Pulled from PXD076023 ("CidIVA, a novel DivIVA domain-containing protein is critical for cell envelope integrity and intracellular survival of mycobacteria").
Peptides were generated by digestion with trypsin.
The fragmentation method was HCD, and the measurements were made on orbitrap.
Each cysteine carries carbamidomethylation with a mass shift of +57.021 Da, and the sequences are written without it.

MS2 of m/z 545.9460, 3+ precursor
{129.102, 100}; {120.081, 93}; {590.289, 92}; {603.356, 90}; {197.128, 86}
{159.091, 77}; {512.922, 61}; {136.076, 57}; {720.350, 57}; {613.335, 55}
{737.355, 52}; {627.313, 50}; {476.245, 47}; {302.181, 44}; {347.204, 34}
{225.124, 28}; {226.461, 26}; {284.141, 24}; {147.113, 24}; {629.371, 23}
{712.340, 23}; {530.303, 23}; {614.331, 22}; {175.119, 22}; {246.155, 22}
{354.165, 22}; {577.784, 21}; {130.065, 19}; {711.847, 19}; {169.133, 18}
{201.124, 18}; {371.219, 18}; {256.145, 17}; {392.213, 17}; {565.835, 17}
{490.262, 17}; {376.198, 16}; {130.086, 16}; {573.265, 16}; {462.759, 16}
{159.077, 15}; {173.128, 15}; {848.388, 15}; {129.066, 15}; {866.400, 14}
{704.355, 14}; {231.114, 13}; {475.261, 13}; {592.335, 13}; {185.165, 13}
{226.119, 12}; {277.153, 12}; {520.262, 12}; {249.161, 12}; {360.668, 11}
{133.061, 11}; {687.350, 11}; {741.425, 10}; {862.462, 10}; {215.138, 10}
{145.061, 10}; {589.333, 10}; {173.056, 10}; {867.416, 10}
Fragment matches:
197.128 → b2
159.091 → imm W
512.922 → y13+++
720.350 → y12++
627.313 → y11++
629.371 → y5
712.340 → b6
530.303 → y4
175.119 → y1
577.784 → y10++
711.847 → y12-NH3++
169.133 → a2
462.759 → y8++
520.262 → y9++
Interpretation: VPWVDDTGHVQINR
Posterior probability: 99%
PTMs: none
Molecular formula: C72H110N22O22